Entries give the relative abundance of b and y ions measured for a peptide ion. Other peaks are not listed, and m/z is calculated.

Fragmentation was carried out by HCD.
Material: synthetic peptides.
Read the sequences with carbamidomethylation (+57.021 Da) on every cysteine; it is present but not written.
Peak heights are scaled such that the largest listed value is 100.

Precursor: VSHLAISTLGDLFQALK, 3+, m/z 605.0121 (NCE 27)
147.113 9 y1
260.197 5 y2
324.167 1 b3
331.234 7 y3
360.226 5 y6^2+
405.229 4 b8^2+
417.740 1 y7^2+
437.251 5 b4
446.250 1 y8^2+
459.293 9 y4
461.771 1 b9^2+
490.282 1 b10^2+
502.792 7 y9^2+
508.288 12 b5
547.796 7 b11^2+
553.316 1 y10^2+
604.338 6 b12^2+
606.361 36 y5
621.372 22 b6
708.404 5 b7
719.445 15 y6
741.901 1 b14^2+
777.420 1 b15^2+
809.452 22 b8
834.472 20 y7
891.493 100 y8
922.536 2 b9
979.557 2 b10
1004.578 11 y9
1094.584 12 b11
1105.625 2 y10
1207.668 2 b12

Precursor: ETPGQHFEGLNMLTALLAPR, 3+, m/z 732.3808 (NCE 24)
175.119 3 y1
231.098 10 b2
272.172 16 y2
343.209 39 y3
371.235 4 y7^2+
427.777 2 y8^2+
456.293 46 y4
548.757 2 b10^2+
569.377 39 y5
605.778 22 b11^2+
640.414 37 y6
671.298 26 b12^2+
727.840 17 b13^2+
741.462 100 y7
778.364 10 b14^2+
797.358 3 b7
813.883 14 b15^2+
854.546 26 y8
870.425 9 b16^2+
962.485 2 b18^2+
983.022 29 y18^2+
985.586 6 y9
1096.506 4 b10
1099.629 4 y10
1210.549 6 b11
1341.589 6 b12
1454.673 2 b13

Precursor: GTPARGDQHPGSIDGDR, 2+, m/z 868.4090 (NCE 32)
175.119 65 y1
347.167 100 y3
462.194 3 y4
483.267 5 b5
655.316 52 b7
662.310 3 y6
781.353 10 b16^2+
783.374 7 b8
789.374 7 y15^2+
816.385 24 y8
920.433 18 b9
953.444 7 y9
1081.502 27 y10
1196.529 4 y11
1253.551 9 y12
1389.651 59 b14
1561.699 35 b16

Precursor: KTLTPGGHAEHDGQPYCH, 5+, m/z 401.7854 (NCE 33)
156.077 100 y1
230.150 13 b2
288.615 23 y4^2+
316.107 45 y2
343.234 33 b3
352.645 5 y5^2+
381.155 5 y6^2+
396.722 1 b8^2+
415.539 1 b12^3+
434.546 3 b13^3+
444.282 5 b4
477.232 1 b14^3+
479.171 14 y3
488.862 2 y13^3+
507.198 1 y8^2+
521.213 7 y14^3+
576.224 27 y4
607.238 2 y10^2+
651.315 2 b13^2+
675.768 1 y11^2+
704.278 7 y12^2+
704.282 7 y5
732.789 3 y13^2+
761.304 5 y6
1013.389 1 y8

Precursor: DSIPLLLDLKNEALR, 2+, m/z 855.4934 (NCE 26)
175.119 2 y1
203.066 2 b2
288.203 1 y2
316.150 3 b3
359.240 2 y3
413.203 3 b4
526.287 3 b5
536.311 1 y9^2+
592.854 4 y10^2+
602.326 6 y5
639.371 3 b6
697.922 100 y12^2+
730.421 4 y6
754.464 4 y13^2+
797.980 7 y14^2+
843.505 8 y7
867.482 1 b8
958.532 12 y8
1071.616 14 y9
1184.700 6 y10
1297.784 2 y11
1394.837 15 y12